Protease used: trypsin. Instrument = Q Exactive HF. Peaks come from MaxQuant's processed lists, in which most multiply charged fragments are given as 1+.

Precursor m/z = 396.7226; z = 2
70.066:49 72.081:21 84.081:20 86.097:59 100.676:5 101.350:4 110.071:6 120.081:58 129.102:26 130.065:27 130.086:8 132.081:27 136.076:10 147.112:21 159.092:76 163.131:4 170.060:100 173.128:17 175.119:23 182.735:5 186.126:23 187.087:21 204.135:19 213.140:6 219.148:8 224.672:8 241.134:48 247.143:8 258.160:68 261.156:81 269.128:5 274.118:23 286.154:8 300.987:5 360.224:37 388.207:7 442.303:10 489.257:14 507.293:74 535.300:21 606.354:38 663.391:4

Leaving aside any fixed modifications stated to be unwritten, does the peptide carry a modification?
None to report.

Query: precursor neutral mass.
(m/z − 1.00728) × 2 = 791.431 Da.

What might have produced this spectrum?
WVFVGGK - high

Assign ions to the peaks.
72.08 -> immonium V, 84.08 -> immonium K-NH3, 120.08 -> immonium F, 129.10 -> y1-H2O+, 130.09 -> y1-NH3+, 147.11 -> y1+, 159.09 -> immonium W, 204.14 -> y2+, 219.15 -> internal-VF-CO, 247.14 -> internal-VF, 258.16 -> a2+, 261.16 -> y3+, 286.15 -> b2+, 360.22 -> y4+, 388.21 -> precursor-NH3++, 507.29 -> y5+, 606.35 -> y6+

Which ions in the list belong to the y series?
y1, y2, y3, y4, y5 and y6.